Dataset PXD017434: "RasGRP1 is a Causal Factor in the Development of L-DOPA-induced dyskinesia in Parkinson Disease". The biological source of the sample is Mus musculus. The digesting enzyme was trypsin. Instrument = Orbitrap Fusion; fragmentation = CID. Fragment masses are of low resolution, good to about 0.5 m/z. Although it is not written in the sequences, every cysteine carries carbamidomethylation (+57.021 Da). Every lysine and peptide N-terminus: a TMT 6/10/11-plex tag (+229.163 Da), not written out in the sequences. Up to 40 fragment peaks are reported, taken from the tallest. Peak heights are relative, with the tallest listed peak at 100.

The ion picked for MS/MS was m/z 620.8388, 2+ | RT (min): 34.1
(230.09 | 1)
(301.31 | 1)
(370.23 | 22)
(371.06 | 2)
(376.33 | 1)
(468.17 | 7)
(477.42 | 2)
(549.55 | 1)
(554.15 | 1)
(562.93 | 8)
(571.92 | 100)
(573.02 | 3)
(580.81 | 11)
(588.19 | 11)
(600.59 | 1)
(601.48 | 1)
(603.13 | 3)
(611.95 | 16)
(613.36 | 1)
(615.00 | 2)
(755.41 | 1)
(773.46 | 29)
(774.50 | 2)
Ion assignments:
571.92,prec-H3PO4 2+
773.46,y5
370.23,b2-H3PO4
611.95,prec-H2O 2+
468.17,b2
774.50,y5 13C
477.42,y2
371.06,b2-H3PO4 13C
376.33,y1
Peptide call: AS[Phospho]PQATK
Confidence: 99%
Other candidates: none found
Modified residues: phosphorylation on S2
Monoisotopic mass: 1239.6630 Da
Mass error: +0.0 ppm
Explained intensity: 79%
Protein match: Protein bassoon (Bsn, O88737)